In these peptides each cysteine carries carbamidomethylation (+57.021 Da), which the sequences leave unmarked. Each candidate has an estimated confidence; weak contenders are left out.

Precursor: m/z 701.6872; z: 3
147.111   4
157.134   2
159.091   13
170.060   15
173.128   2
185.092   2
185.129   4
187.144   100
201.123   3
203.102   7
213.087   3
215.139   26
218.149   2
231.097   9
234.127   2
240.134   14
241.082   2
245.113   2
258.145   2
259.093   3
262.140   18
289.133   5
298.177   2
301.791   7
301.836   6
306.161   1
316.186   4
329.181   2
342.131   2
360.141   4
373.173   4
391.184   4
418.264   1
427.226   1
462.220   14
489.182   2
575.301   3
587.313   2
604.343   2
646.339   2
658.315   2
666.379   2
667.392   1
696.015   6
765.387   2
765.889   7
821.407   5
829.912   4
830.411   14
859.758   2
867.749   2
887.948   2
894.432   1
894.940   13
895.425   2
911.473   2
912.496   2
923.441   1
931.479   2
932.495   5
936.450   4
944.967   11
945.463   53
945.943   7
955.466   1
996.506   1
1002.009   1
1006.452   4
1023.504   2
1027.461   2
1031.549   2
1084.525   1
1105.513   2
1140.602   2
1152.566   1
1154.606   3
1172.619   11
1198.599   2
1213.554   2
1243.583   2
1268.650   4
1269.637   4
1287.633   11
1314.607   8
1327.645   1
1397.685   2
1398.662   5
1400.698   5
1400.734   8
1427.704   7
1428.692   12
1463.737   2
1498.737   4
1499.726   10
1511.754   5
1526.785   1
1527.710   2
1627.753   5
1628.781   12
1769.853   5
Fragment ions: 157.134 = internal-AI-28; 185.129 = internal-AI; 187.144 = a(2); 203.102 = internal-TE-28; 213.087 = internal-TE-18; 215.139 = b(2); 231.097 = internal-TE; 240.134 = internal-EK-18; 241.082 = internal-EE-18; 245.113 = y(2)-17; 258.145 = internal-EK; 259.093 = internal-EE; 262.140 = y(2); 298.177 = b(3)-18; 316.186 = b(3); 329.181 = internal-AEK; 342.131 = internal-TEE-18; 360.141 = internal-TEE; 373.173 = y(3)-18; 391.184 = y(3); 427.226 = b(4)-18; 462.220 = y(4); 489.182 = internal-TEEE; 575.301 = y(5); 646.339 = y(6); 696.015 = p-17^3; 765.387 = y(13)^2; 821.407 = b(14)^2; 829.912 = y(14)^2; 894.432 = y(15)^2; 936.450 = y(16)-17^2; 944.967 = y(16)^2; 1154.606 = y(10)-18; 1172.619 = y(10); 1269.637 = y(11)-18; 1287.633 = y(11); 1400.734 = y(12); 1511.754 = y(13)-18; 1769.853 = y(15)-18
Candidate peptides:
1. TLTEEEIDERLQAIAEKD: secure, 99%
Modified residues: none
Chemical formula: C88H147N23O36
Monoisotopic mass: 2102.0379 Da
Precursor error: +0.9 ppm
Cleavages seen: 12 of 17
Source protein: Proteasome alpha-type subunits domain-containing protein (SMACR_05500, A0A8S9A1W0)
Organism: Sordaria macrospora
Neutral mass: 2102.040 Da

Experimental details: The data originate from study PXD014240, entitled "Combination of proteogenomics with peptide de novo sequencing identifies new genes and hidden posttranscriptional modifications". The sample comes from Sordaria macrospora. Digested with trypsin.